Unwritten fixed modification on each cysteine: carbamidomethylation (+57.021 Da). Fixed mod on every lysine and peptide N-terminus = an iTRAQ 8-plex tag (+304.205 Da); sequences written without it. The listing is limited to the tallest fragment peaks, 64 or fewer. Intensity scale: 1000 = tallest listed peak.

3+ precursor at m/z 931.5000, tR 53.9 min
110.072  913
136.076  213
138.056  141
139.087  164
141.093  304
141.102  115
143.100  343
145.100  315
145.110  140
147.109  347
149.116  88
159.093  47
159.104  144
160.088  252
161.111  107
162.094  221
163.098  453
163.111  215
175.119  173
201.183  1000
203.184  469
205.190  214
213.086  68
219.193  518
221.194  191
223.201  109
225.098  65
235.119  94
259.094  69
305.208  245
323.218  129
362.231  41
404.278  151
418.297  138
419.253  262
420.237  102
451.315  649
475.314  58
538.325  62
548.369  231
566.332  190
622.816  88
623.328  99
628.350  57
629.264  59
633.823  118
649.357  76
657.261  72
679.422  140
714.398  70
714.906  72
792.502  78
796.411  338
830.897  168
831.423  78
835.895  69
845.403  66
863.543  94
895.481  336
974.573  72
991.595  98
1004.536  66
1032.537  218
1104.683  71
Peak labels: 451.315 is y1, 679.422 is y3, 792.502 is y4, 863.543 is y5, 991.595 is y6, 1104.683 is y7, 419.253 is b1, 566.332 is b2, 796.411 is b4, 895.481 is b5, 1032.537 is b6, 622.816 is b8 2+, 974.573 is y6-NH3, 649.357 is b3-H2O, 835.895 is b12-H2O 2+, 538.325 is a2, 1004.536 is a6, 657.261 is internal PDYGSH, 110.072 is H immonium, 136.076 is Y immonium, 305.208 is cleaved tag
Hits: {"NFTEVHPDYGSHIQALLDK": "99%"}
Formula: C112[13C]14H194N32[15N]2O37
Theoretical neutral mass: 2791.4755 Da
Intensity explained: 35%
Bonds covered: 12 of 18
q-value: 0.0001
Protein match: Catalase (CAT, P04040)
Residues: 481-499

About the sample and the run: Sample species: Homo sapiens. The study looks for proteins that differ in uterosacral ligament connective tissue between women with pelvic organ prolapse and control women. Tissue from four prolapse patients and four controls was labelled with iTRAQ, and the labelled samples were pooled and analysed together; candidates were checked by western blot. Experimental condition: material: uterosacral ligament connective tissue. Cleavage enzyme: trypsin. Spectra were acquired on Q Exactive.